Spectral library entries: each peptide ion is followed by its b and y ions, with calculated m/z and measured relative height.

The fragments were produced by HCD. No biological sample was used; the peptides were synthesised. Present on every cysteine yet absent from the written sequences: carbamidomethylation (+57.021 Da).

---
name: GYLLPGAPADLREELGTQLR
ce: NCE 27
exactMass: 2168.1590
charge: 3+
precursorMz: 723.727
mz: [861.960,334.176,221.092,607.846,918.502,447.260,749.405,813.434,975.044]
int: [999,360,110,60,60,50,50,50,10]
ann: ["y16(2+)","b3","b2","y10(2+)","y17(2+)","b4","y13(2+)","y15(2+)","y18(2+)"]

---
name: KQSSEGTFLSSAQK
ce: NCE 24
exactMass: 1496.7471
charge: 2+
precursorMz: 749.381
mz: [1241.601,685.333,676.328,938.494,1369.659,520.273,147.113,257.161,978.489,1223.590,1154.569,1351.649,780.425,275.171,633.357,1067.537,560.267,433.241,346.208,881.473,1065.521,865.405,1152.553,431.225,617.289,718.337]
int: [999,529,509,490,390,340,280,270,270,260,230,220,210,190,190,190,180,170,90,90,90,80,80,60,60,60]
ann: ["y12","y13(2+)","b13(2+)","y9","y13","y5","y1","b2","b9","b12","y11","b13","y7","y2","y6","y10","b5","y4","y3","y8","b10","b8","b11","b4","b6","b7"]

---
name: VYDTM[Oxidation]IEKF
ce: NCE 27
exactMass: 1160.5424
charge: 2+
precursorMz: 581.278
mz: [899.418,1062.481,263.139,784.391,294.181,423.224,166.086,378.166,531.744,683.343,868.376,536.308,626.249,739.333,479.214,996.471]
int: [999,430,250,200,160,80,70,70,70,60,60,50,50,40,20,20]
ann: ["y7","y8","b2","y6","y2","y3","y1","b3","y8(2+)","y5","b7","y4","b5","b6","b4","b8"]

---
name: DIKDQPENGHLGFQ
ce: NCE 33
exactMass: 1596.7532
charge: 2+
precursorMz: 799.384
mz: [998.469,472.240,600.299,567.762,147.076,601.309,357.213,685.328,652.815,658.331,1241.555,229.118,772.374,997.458,294.145,464.250,1134.517,726.349,741.870,624.304,901.416,940.437,826.394,1126.528,351.166,1369.650,499.233,1304.623]
int: [999,899,599,549,410,370,310,310,220,220,210,200,190,140,110,110,110,100,100,90,70,70,60,60,50,50,40,30]
ann: ["y9","b4","b5","b10(2+)","y1","y5","b3","y12(2+)","b12(2+)","y6","y11","b2","y7","b9","y2","y4","b10","b13(2+)","y13(2+)","b11(2+)","y8","b8","b7","y10","y3","y12","b9(2+)","b12"]

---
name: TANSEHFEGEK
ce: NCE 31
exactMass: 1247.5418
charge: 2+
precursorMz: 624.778
mz: [538.736,173.092,1076.464,746.347,609.288,333.177,147.113,962.421,875.389,574.254,916.380,462.219,481.714,287.135,1102.444]
int: [999,829,809,659,589,509,460,450,370,320,320,140,140,110,110]
ann: ["y9(2+)","b2","y9","y6","y5","y3","y1","y8","y7","y10(2+)","b8","y4","y8(2+)","b3","b10"]